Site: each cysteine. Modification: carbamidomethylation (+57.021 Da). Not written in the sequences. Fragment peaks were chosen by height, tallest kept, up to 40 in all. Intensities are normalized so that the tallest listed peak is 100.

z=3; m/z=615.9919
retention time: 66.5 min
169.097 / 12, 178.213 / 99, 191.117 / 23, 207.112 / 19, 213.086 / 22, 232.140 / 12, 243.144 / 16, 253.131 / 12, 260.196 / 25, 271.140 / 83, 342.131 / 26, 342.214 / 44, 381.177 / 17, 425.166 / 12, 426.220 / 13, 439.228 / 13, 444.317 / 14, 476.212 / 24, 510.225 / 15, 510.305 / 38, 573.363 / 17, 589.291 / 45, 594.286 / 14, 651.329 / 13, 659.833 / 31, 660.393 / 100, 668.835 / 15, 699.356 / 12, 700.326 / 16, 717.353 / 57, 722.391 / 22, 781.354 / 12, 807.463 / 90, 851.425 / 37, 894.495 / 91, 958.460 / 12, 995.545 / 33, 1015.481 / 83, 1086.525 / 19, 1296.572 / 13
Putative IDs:
1) VK[+114.0429]PAPDETSFSEALLK (99%)
Mods: a diglycine remnant of ubiquitin on K2 | Elemental formula: C82H132N20O28 | Theoretical neutral mass: 1844.9520 Da | Mass error: +1.0 ppm | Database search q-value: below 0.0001 | Protein: Interleukin enhancer-binding factor 2 (ILF2, Q12905) | Residues: 44-59 | Species: Homo sapiens | Observed mass: 1844.954 Da | Residues whose order the peaks leave open: V1-K2, P3-A4, P5-D6, A13-L14, L15-K16
Ion assignments:
169.097 internal PA
213.086 internal PD
260.196 y2
342.131 internal PDE
342.214 b2
381.177 internal PAPD
426.220 b7^2
444.317 y4
510.225 internal PAPDE
510.305 b4
573.363 y5
659.833 y12-18^2
660.393 y6
668.835 y12^2
722.391 b6
807.463 y7
851.425 b7
894.495 y8
995.545 y9

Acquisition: The sample was sourced from Homo sapiens. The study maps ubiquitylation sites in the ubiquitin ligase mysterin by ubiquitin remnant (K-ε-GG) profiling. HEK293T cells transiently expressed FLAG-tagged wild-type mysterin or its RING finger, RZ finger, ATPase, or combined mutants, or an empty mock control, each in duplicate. The proteins underwent trypsin digestion. Fragmentation by HCD; spectra measured on Orbitrap Fusion Lumos.